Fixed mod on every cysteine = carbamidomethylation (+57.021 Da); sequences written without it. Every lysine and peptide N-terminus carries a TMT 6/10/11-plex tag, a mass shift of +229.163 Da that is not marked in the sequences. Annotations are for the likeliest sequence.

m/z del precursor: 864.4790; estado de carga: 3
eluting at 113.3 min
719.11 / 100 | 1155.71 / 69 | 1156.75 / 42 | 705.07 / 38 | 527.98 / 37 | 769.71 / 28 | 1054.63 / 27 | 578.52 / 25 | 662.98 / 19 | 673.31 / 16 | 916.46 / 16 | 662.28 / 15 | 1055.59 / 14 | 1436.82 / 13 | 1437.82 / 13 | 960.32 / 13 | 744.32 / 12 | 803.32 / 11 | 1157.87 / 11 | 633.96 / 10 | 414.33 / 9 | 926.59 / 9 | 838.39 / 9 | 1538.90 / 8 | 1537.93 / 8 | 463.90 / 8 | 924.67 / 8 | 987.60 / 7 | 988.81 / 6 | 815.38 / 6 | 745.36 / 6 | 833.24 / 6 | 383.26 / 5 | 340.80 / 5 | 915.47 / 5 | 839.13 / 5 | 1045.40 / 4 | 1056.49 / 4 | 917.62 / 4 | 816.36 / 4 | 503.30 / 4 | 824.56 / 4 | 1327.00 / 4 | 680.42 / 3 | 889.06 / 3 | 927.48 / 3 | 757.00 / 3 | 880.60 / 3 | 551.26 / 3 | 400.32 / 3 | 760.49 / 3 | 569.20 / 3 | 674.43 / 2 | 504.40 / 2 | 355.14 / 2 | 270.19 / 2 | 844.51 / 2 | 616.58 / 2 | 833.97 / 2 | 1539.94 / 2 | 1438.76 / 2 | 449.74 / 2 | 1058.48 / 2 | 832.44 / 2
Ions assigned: 503.30 y4, 673.31 y6, 815.38 y8, 916.46 y9, 987.60 y10, 1155.71 y12, 578.52 y12^2, 1537.93 y16, 769.71 y16^2, 414.33 b2, 551.26 b3, 680.42 b4, 340.80 b4^2, 926.59 b6, 463.90 b6^2, 1054.63 b7, 527.98 b7^2, 633.96 b9^2, 1436.82 b11, 719.11 b11^2, 803.32 b13^2, 838.39 b14^2, 889.06 b15^2, 924.67 b16^2, 960.32 b17^2, 1045.40 b19^2, 270.19 y2-18, 760.49 y16-18^2, 824.56 y17-18^2, 662.28 b10^2 or b4-18, 674.43 y6 M+1, 917.62 y9 M+1, 927.48 b6 M+1, 1055.59 b7 M+1, 1156.75 y12 M+1, 1437.82 b11 M+1, 1538.90 y16 M+1
Matches:
1. IAHEFVQPDGLPAATAAGINTIR: 99%
Mods: only the fixed ones
Elemental formula: C113[13C]4H188N31[15N]O34
Mass error: +3.1 ppm
Matched intensity: 78%
Bond coverage: 13 of 22
Protein match: Protein SDA1 (PAPYR_3715, A0ABQ8UTD5)
Organism: Paratrimastix pyriformis
Precursor neutral mass: 2590.415 Da

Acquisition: Organism of origin: Paratrimastix pyriformis. The sample: material: cells; tmt channels: differential centrifugation subcellular fractions (LOPIT). The protease used was trypsin. Fragmentation was carried out by CID, with Orbitrap Fusion as the instrument. MS2 resolution: low (0.5 m/z tolerance).